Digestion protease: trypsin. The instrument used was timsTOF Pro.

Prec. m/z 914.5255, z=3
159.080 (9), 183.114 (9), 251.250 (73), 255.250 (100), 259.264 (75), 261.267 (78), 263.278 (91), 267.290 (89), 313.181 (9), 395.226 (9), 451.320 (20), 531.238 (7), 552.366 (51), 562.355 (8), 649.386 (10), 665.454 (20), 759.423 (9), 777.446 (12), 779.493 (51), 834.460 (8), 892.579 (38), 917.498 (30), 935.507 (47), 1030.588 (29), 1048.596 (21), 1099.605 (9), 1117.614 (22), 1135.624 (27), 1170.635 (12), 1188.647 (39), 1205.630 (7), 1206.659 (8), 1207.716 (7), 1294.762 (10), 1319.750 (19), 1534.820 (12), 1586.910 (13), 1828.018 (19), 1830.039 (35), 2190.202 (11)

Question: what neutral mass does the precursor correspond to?
2740.555 Da, obtained as 3 × (m/z − 1.00728).

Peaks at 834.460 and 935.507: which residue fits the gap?
The step is 101.047; threonine (T) has residue mass 101.048 and matches it.

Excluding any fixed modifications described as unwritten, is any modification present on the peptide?
Yes. To report: a TMTpro tag on the N-terminus and a TMTpro tag on K21.

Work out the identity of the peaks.
451.320 y1, 552.366 y2, 562.355 b3, 649.386 b4, 665.454 y3, 759.423 b5-H2O, 777.446 b5, 779.493 y4, 834.460 b6, 892.579 y5, 917.498 b7-H2O, 935.507 b7, 1030.588 b8-H2O, 1048.596 b8, 1117.614 b9-H2O, 1135.624 b9, 1188.647 b10-H2O, 1206.659 b10, 1207.716 y8, 1294.762 y9, 1319.750 b11, 1534.820 b13, 2190.202 b19

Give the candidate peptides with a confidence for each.
(tmtpro)-SGLSQGTISALQSSDILNLTK(tmtpro) - firm

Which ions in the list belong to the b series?
b3, b4, b5, b6, b7, b8, b9, b10, b11, b13 and b19.

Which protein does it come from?
E3 ubiquitin-protein ligase (A0A8C2N3Y1), residues 1964 to 1984 (not unique: other genes encoding it, 3).

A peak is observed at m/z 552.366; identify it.
The annotation at m/z 552.366 is y2, which stands for the last 2 residues (TK), charge 1+.